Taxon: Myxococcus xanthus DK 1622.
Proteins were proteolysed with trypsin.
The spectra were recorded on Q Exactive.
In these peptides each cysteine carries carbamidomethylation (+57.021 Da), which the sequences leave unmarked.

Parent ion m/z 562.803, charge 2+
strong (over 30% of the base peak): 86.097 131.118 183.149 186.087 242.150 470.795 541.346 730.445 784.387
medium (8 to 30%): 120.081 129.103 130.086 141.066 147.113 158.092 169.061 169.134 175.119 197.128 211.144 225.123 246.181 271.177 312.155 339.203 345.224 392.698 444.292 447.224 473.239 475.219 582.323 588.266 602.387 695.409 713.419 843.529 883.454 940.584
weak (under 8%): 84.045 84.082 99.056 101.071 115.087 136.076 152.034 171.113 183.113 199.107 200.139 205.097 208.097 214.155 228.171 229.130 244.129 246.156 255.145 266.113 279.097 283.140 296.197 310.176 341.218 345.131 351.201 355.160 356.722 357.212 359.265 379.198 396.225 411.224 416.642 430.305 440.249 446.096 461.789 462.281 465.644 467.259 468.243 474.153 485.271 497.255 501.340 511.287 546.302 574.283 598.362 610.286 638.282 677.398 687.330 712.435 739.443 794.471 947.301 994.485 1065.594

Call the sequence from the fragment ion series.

In neutral form, the 2+ precursor at m/z 562.803 has a mass of 1123.591 Da.

The y ions, taken from the C-terminus, build up from water plus a proton (19.018):
y1 147.113: +128.095 = K
y2 310.176: +163.063 = Y
y3 473.239: +163.063 = Y
y4 588.266: +115.027 = D
y5 687.330: +99.064 = V
y6 784.387: +97.057 = P
y7 883.454: +99.067 = V
From the final y ion to the whole peptide (MH+): 241.14 = a gap, perhaps L/I + Q

For the b series, read from the N-terminus and start from a proton (1.007):
b2 242.150: +241.143 = a gap, perhaps L/I + Q
b3 341.218: +99.068 = V

These steps get as far as (241.143 Da)VPVDYYK, leaving the gaps open.

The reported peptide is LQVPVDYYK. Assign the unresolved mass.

Gap 241.143 -> LQ (241.143)
The whole peptide comes to 1123.591 Da, against 1123.591 measured.

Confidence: high
Matched peaks: 147.113 (y_1+) | 310.176 (y_2+) | 473.239 (y_3+) | 588.266 (y_4+) | 687.330 (y_5+) | 784.387 (y_6+) | 392.698 (y_6++) | 883.454 (y_7+) | 242.150 (b_2+) | 341.218 (b_3+) | 129.103 (y_1-H2O+) | 130.086 (y_1-NH3+) | 994.485 (y_8-NH3+) | 497.255 (y_8-H2O++) | 225.123 (b_2-NH3+) | 214.155 (a_2+) | 296.197 (int(VPV)) | 312.155 (int(PVD)) | 411.224 (int(VPVD)) | 475.219 (int(PVDY)) | 638.282 (int(PVDYY)) | 84.045 (imm Q-NH3) | 84.082 (imm K-NH3) | 86.097 (imm L/I) | 101.071 (imm Q) | 136.076 (imm Y)
Probably mixed in: ANPLQTAALVK/2 at m/z 563.33, with 186.087 (b_2+) | 246.181 (y_2+) | 283.140 (b_3+) | 359.265 (y_3+) | 396.225 (b_4+) | 430.305 (y_4+) | 501.340 (y_5+) | 602.387 (y_6+) | 730.445 (y_7+) | 843.529 (y_8+) | 940.584 (y_9+)